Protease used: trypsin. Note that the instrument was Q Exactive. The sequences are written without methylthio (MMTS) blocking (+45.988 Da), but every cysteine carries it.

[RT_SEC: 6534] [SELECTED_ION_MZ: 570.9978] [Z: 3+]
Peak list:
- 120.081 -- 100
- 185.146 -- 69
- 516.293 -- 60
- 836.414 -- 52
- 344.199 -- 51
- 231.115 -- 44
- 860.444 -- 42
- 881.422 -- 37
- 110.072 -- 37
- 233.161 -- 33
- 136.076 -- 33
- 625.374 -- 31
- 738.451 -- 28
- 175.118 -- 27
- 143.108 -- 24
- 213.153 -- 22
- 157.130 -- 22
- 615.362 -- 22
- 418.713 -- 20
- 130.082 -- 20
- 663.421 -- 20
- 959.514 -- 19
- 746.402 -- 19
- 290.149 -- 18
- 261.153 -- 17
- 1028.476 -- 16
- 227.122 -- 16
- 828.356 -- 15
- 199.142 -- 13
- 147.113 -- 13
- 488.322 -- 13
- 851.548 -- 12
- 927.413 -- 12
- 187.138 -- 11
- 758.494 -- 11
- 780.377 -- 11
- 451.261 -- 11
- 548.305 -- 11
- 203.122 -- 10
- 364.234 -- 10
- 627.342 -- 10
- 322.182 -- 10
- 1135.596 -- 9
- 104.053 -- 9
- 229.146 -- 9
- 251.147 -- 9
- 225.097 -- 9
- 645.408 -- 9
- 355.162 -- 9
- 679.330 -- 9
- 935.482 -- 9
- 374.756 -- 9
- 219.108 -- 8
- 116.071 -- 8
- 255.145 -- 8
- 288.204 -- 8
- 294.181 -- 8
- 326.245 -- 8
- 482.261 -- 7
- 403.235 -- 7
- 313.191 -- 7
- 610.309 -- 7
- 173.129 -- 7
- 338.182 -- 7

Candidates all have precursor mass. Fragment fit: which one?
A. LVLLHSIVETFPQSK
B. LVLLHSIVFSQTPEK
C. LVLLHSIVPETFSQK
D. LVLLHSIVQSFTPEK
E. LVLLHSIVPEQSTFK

E, that is, LVLLHSIVPEQSTFK.

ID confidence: very high, 99%
Ion assignments: H immonium = 110.072; F immonium = 120.081; y1 = 147.113; y2 = 294.181; b3 = 326.245; LHS internal = 338.182; PEQ internal = 355.162; LLH internal = 364.234; y7^2+ = 418.713; y4 = 482.261; y5 = 610.309; b11^2+ = 615.362; b6-18 = 645.408; b6 = 663.421; b7-18 = 758.494; y7 = 836.414; y8 = 935.482; y10 = 1135.596